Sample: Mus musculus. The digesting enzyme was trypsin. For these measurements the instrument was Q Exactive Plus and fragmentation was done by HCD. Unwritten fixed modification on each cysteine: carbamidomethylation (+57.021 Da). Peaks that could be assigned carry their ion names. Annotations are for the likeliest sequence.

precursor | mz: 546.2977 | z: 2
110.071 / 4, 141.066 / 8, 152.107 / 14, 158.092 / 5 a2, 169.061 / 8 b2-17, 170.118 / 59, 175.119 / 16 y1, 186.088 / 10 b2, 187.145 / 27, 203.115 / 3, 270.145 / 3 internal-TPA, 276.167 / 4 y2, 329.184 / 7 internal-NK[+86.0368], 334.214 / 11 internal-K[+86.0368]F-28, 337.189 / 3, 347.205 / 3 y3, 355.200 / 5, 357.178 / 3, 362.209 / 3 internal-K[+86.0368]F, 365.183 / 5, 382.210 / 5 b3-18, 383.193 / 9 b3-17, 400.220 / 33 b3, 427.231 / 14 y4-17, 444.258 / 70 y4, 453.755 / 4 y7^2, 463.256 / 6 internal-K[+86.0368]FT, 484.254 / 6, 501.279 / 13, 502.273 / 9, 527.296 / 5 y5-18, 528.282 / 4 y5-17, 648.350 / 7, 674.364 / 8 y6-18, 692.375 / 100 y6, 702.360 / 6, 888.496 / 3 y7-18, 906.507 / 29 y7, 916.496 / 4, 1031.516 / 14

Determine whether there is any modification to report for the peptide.
Affirmative: hydroxyisobutyrylation on K3.

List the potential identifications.
ANK[+86.0368]FTPATR
P(correct): 90%

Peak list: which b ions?
b2 and b3.

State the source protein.
Sideroflexin-5 (Sfxn5, Q925N0), residues 190 to 198.

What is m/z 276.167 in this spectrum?
The ion y2 gives the peak at m/z 276.167; it corresponds to the last 2 residues (TR), charge 1+.

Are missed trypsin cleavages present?
No site was missed.